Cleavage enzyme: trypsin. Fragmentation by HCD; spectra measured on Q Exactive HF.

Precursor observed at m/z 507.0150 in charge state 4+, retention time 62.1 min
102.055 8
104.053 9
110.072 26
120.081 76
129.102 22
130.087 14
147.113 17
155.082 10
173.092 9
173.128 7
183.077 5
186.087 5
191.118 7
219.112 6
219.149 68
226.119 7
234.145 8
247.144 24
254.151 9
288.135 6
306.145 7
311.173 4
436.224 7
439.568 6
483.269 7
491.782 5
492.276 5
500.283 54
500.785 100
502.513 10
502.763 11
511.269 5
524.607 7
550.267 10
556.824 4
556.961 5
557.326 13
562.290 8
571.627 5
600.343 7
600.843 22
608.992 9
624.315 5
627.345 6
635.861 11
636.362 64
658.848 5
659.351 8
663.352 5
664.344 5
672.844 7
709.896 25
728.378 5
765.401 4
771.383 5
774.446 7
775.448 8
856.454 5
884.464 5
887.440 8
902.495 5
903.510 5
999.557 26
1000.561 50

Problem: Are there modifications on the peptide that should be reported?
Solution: None to report.

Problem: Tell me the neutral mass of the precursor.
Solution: The m/z less the proton mass (1.00728), all multiplied by 4, is 2024.031 Da.

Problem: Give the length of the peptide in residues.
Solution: Its length is 18 residues.

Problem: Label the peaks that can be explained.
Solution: {"a1": 102.06, "imm(M)": 104.05, "imm(H)": 110.07, "imm(F)": 120.08, "y1-H2O": 129.10, "y1-NH3": 130.09, "y1": 147.11, "a2": 173.09, "b2-H2O": 183.08, "y4": 436.22, "prec-H2O 4+": 502.51, "prec-NH3 4+": 502.76, "b9-H2O 2+": 511.27, "y5": 550.27, "y14 3+": 556.96, "y10 2+": 562.29, "y16 3+": 608.99, "b6-H2O": 624.32, "y6": 663.35, "b12-H2O 2+": 672.84, "b7-H2O": 771.38, "y15 2+": 884.46, "y8": 887.44}

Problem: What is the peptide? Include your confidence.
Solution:
1) EAGVERFIHVSHLNASMK (prob. 0.99)

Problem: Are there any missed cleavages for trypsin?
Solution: n = 1; after R6.

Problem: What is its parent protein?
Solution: NADH dehydrogenase [ubiquinone] 1 alpha subcomplex subunit 9, mitochondrial (Ndufa9, Q9DC69), residues 158 to 175.

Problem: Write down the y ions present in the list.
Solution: y1, y4, y5, y6, y8, y10, y14, y15 and y16.